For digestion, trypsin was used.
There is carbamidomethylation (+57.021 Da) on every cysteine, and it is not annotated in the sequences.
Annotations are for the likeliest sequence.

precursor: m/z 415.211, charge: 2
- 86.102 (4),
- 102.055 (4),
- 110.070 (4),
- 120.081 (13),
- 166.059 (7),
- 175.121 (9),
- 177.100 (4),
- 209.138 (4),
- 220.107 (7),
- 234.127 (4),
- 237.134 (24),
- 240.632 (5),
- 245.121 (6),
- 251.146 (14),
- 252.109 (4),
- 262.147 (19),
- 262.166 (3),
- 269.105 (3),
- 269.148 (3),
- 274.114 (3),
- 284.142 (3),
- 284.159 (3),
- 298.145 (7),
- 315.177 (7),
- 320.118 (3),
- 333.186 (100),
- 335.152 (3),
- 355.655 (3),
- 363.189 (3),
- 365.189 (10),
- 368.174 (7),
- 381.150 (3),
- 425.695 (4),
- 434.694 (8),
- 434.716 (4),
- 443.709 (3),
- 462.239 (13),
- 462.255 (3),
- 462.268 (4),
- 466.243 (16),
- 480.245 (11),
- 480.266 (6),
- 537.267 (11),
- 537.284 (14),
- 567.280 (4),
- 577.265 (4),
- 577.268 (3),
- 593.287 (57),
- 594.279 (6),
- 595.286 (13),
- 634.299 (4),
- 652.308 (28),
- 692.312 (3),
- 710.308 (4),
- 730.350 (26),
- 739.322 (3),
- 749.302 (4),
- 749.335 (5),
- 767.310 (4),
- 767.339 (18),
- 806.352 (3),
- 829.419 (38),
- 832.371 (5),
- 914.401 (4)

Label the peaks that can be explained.
110.07 imm H; 175.12 y1; 209.14 a2; 234.13 b4(2+); 237.13 b2; 368.17 b3; 462.26 y4; 593.29 y5; 730.35 y6; 829.42 prec

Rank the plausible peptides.
VHMVMGR
Chance of being right: 95%
Probable second peptide in the scan: IHNTEDGFASR [z=3] - 333.19 y3; 466.24 b4; 595.29 b5; 652.31 y6; 710.31 b6; 767.34 b7; 914.40 b8